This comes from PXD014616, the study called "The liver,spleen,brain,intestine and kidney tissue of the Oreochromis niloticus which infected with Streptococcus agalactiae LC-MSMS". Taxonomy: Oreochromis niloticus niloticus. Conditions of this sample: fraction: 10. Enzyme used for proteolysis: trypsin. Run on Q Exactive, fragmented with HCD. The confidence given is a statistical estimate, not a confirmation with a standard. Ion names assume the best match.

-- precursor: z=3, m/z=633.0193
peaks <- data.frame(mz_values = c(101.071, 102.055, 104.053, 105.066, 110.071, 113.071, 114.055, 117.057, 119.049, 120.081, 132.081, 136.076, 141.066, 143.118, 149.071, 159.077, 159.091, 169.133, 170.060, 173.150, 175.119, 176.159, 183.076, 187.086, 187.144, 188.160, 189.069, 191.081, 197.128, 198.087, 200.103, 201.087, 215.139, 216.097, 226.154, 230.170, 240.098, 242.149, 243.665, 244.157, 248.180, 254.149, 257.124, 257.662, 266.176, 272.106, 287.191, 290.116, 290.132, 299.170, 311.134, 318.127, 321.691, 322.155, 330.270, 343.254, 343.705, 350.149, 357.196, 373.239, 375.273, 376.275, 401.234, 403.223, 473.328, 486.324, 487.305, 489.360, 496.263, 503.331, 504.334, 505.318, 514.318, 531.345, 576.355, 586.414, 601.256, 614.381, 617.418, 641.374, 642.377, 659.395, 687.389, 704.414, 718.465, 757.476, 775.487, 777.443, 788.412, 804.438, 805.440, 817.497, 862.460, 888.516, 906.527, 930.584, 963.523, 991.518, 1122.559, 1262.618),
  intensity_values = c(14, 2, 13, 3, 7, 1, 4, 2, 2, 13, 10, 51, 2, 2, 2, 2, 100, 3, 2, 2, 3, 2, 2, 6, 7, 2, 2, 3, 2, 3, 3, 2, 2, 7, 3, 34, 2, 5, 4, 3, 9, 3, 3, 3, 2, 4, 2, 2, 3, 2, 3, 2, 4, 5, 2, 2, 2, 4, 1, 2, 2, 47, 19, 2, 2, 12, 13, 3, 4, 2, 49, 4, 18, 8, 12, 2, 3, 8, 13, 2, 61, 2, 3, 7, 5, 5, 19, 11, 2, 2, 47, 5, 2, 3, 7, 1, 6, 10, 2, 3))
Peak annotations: y1 +K(tmt) = 376.275, y2 +Q = 504.334, y3 +I = 617.418, y4 +T = 718.465, y5 +G = 775.487, y6 +M = 906.527, b1 +(tmt)-G = 287.191, b2 +N = 401.234, b3 +L = 514.318, b4 +Q = 642.377, b5 +Y = 805.440, b6 +W = 991.518, b7 +M = 1122.559, y2-NH3 = 487.305, y2-NH3^2 = 244.157, y5-H2O = 757.476, y6-H2O = 888.516, b5-NH3 = 788.412, b9-H2O = 1262.618, a2 = 373.239, a3 = 486.324, a4 = 614.381, a5 = 777.443, a6 = 963.523, GT-H2O internal = 141.066, GT internal = 159.077, TI-CO internal = 187.144, MG internal = 189.069, TI-H2O internal = 197.128, TI internal = 215.139, LQ internal = 242.149, MGT-H2O internal = 272.106, MGT internal = 290.116, WM-CO internal = 290.132, WM internal = 318.127, YW-CO internal = 322.155, YW internal = 350.149, Imm-Q = 101.071, Imm-M = 104.053, Imm-Y = 136.076, Imm-W = 159.091, whole tag = 230.170
What it could be:
1. (tmt)-GNLQYWMGTIQK(tmt) - very high
Mods: a TMT 6/10/11-plex tag on the N-terminus and a TMT 6/10/11-plex tag on K12 | Monoisotopic mass: 1896.0333 Da | Share of listed intensity explained: 75% | Cleavages seen: 11 of 11 | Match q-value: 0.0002 | Protein's organism: Oreochromis niloticus | Residues whose order the peaks leave open: none